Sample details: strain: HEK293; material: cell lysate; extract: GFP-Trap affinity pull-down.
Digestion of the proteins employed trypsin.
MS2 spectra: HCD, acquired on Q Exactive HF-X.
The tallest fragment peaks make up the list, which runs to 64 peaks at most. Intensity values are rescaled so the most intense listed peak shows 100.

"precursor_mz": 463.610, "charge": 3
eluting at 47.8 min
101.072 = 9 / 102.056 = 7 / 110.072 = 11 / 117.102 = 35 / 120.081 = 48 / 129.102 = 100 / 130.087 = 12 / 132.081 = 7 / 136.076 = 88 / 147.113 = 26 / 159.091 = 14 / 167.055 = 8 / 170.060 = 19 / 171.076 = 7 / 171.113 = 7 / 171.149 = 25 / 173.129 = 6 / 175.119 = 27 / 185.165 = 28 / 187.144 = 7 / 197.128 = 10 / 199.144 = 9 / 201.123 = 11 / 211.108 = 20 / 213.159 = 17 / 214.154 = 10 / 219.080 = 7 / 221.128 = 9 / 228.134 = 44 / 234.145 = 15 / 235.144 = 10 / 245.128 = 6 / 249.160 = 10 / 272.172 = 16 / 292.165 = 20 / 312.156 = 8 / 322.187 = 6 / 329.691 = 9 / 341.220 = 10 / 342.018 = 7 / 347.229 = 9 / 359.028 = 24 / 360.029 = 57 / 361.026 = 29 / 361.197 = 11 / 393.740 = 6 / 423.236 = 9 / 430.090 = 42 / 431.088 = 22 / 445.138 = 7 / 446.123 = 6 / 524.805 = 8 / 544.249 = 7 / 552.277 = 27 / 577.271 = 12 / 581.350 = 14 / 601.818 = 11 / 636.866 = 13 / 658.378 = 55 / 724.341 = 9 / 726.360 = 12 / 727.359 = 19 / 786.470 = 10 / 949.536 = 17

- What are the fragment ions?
  y1 at 147.113; y2 at 234.145; y3 at 347.229; y6 at 658.378; y6++ at 329.691; y7 at 786.470; y7++ at 393.740; y8 at 949.536; y9++ at 524.805; y10++ at 581.350; b2 at 228.134; b3 at 341.220; y1-H2O at 129.102; y1-NH3 at 130.087; y11-NH3++ at 636.866; b2-NH3 at 211.108; PVD internal at 312.156; imm Q at 101.072; imm Y at 136.076

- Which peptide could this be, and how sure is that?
  VQIVYKPVDLSK
Reliability: almost certain
Other possibilities: none close

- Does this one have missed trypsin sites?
  No, none.

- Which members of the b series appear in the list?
  b2 and b3.

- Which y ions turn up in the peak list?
  y1, y2, y3, y6, y7, y8, y9 and y10.